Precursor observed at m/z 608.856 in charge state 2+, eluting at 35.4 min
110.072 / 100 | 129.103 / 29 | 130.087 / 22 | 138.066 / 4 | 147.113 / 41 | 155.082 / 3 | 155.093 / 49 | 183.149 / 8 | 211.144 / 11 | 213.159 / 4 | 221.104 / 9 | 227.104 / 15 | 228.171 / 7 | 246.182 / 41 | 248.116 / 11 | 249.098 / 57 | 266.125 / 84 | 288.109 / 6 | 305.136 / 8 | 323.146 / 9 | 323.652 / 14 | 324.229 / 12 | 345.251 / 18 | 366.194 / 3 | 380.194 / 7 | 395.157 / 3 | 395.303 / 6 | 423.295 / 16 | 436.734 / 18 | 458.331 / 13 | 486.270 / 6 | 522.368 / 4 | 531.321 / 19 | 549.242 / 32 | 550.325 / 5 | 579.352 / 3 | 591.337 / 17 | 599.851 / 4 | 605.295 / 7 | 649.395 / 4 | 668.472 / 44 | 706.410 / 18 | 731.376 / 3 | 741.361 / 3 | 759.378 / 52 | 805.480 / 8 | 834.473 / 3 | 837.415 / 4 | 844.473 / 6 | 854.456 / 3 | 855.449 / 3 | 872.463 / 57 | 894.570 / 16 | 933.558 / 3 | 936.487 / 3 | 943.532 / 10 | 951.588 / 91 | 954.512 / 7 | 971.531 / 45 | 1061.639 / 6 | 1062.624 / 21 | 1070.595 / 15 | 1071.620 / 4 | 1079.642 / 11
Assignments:
| m/z | ion |
|---|---|
| 147.11 | y(1) |
| 246.18 | y(2) |
| 345.25 | y(3) |
| 458.33 | y(4) |
| 668.47 | y(6) |
| 894.57 | y(8) |
| 951.59 | y(9) |
| 1079.64 | y(10) |
| 266.13 | b(2) |
| 323.15 | b(3) |
| 549.24 | b(5) |
| 323.65 | b(6)++ |
| 759.38 | b(7) |
| 380.19 | b(7)++ |
| 872.46 | b(8) |
| 436.73 | b(8)++ |
| 971.53 | b(9) |
| 486.27 | b(9)++ |
| 1070.60 | b(10) |
| 129.10 | y(1)-H2O |
| 130.09 | y(1)-NH3 |
| 228.17 | y(2)-H2O |
| 1061.64 | y(10)-H2O |
| 1062.62 | y(10)-NH3 |
| 531.32 | y(10)-H2O++ |
| 248.12 | b(2)-H2O |
| 249.10 | b(2)-NH3 |
| 305.14 | b(3)-H2O |
| 854.46 | b(8)-H2O |
| 954.51 | b(9)-NH3 |
| 844.47 | a(8) |
| 943.53 | a(9) |
| 599.85 | precursor-H2O++ |
| 155.08 | int(GP) |
| 183.15 | int(PL-CO) |
| 211.14 | int(PL) |
| 213.16 | int(LV) |
| 227.10 | int(PE) |
| 324.23 | int(PLL) |
| 423.30 | int(PLLV) |
| 522.37 | int(PLLVV) |
| 550.33 | int(PEPLL) |
| 649.40 | int(PEPLLV) |
| 110.07 | imm(H) |
Possible sequences:
  HQGPEPLLVVK | 0.99
Modified residues: none
Theoretical neutral mass: 1215.6976 Da
Bonds covered: 9 of 10
Neutral mass: 1215.697 Da
Residues whose order the peaks leave open: P4-E5

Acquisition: Organism: Homo sapiens. The protease here was trypsin. Peptide fragmentation: HCD.